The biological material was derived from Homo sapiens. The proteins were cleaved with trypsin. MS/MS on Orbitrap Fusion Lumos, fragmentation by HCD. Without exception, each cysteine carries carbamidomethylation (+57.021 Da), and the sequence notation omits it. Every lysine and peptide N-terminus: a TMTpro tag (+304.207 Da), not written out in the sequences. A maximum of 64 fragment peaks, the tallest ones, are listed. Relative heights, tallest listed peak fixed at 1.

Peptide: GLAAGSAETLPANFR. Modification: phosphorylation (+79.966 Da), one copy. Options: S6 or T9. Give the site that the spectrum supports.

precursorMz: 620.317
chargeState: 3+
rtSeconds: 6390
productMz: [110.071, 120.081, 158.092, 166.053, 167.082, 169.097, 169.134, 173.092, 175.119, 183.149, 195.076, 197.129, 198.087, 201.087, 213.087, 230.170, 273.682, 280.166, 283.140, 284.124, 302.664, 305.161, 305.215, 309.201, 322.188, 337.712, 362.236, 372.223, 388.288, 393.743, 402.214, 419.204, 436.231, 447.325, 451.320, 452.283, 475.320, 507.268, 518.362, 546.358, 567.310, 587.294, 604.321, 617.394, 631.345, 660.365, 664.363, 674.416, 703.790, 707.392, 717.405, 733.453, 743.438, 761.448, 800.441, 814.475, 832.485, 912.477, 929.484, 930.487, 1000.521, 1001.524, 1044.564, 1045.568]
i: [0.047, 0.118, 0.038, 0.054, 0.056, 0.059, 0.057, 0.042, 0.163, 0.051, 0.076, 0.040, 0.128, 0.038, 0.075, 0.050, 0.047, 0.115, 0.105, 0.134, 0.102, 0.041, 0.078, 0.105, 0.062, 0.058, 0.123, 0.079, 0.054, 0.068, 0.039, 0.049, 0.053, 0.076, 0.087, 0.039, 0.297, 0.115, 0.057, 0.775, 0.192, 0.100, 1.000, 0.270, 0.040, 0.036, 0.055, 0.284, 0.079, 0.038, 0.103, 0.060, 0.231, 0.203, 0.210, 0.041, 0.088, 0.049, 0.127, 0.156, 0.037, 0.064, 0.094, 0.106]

Answer: T9 (GLAAGSAET[Phospho]LPANFR). The evidence from b6 at 761.448 and b7 at 832.485 fits T9 and not S6.

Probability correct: 99%
Identified fragments: 120.08 = F immonium, 158.09 = y1-17, 169.10 = internal PA, 173.09 = internal AE-28, 175.12 = y1, 201.09 = internal AE, 283.14 = internal PAN, 302.66 = y5^2, 305.16 = y2-17, 305.22 = tag ion, 322.19 = y2, 362.24 = b1, 419.20 = y3-17, 436.23 = y3, 447.33 = a2, 475.32 = b2, 507.27 = y4, 518.36 = a3, 546.36 = b3, 587.29 = y5-17, 604.32 = y5, 617.39 = b4, 674.42 = b5, 717.41 = y6, 733.45 = a6, 743.44 = b6-18, 761.45 = b6, 800.44 = y7-98, 814.48 = b7-18, 832.49 = b7, 929.48 = y8-98, 1000.52 = y9-98, 1044.56 = b9-98, 1045.57 = b9-98 iso1